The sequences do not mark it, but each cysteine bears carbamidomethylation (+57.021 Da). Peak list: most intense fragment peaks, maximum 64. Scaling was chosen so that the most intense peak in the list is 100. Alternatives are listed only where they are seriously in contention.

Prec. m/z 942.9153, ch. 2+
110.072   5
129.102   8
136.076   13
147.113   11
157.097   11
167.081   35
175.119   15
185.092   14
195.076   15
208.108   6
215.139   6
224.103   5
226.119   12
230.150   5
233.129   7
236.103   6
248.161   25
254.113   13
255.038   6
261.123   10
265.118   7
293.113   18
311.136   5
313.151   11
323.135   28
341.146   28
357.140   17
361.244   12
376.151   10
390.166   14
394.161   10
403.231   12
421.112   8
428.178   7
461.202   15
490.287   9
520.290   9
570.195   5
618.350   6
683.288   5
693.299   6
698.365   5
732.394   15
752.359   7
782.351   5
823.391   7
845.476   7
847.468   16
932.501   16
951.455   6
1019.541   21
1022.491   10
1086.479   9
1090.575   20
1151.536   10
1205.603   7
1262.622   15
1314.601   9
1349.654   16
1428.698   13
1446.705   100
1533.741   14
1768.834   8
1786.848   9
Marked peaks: 175.12 = y1+ +R, 1086.48 = y9+, 293.11 = b2+ +YE, 394.16 = b3+ +T, 752.36 = y6-CH4SO+, 823.39 = y7-CH4SO+, 951.46 = y8-CH4SO+, 1022.49 = y9-CH4SO+, 1151.54 = y10-CH4SO+, 1314.60 = y11-CH4SO+, 376.15 = b3-H2O+, 265.12 = a2+, 110.07 = H immonium, 136.08 = Y immonium
Best hit: YETLYEAQAGNWM[Oxidation]HR, 35%
Neutral mass: 1883.816 Da

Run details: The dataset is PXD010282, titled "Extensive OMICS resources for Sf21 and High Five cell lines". The study's record names Spodoptera frugiperda and Trichoplusia ni. Recorded for this sample: strain: Sf21; material: cells; extract: tryptic peptides, high pH reversed-phase prefractionated; method: MaxQuant Andromeda peak list, HCD FTMS. The protease here was trypsin. Where isotope peaks gave a fragment's charge, it was converted to its singly charged m/z.